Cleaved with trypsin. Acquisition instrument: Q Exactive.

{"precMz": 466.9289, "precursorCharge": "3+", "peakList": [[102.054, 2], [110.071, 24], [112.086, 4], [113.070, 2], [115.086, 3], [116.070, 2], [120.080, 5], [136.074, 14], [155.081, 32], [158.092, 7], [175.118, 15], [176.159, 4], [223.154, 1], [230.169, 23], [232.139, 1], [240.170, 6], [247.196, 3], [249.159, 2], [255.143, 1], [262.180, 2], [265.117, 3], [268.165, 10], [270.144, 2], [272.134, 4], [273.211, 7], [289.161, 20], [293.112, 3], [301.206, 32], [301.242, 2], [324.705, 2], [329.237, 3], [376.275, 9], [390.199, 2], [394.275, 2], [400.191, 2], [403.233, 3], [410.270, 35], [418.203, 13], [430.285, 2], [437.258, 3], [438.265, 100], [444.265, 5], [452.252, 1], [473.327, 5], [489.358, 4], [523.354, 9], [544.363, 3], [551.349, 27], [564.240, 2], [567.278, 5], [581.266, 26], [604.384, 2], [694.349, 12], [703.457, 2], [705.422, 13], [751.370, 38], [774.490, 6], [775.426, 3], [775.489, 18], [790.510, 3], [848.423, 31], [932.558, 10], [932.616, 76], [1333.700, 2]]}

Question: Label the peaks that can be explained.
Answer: b2 = 438.265; y7 = 751.370; a2 = 410.270; int. PG = 155.081; b1 = 301.206; y8 = 848.423; b3 = 551.349; y5 = 581.266; immonium H = 110.071; cleaved tag = 230.169; y3 = 289.161; y1 = 175.118; immonium Y = 136.074; y4 = 418.203; b5 = 705.422; y6 = 694.349; int. LPG = 268.165; a3 = 523.354; y1-NH3 = 158.092; a1 = 273.211; y3-NH3 = 272.134; immonium R-NH3 = 112.086; int. YE-CO = 265.117; int. YE = 293.112; b4++ = 324.705; y4-H2O = 400.191; immonium E = 102.054; y5-NH3 = 564.240; y2 = 232.139

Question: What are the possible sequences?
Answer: [TMT6plex]-AHLPGLYEGGR 99%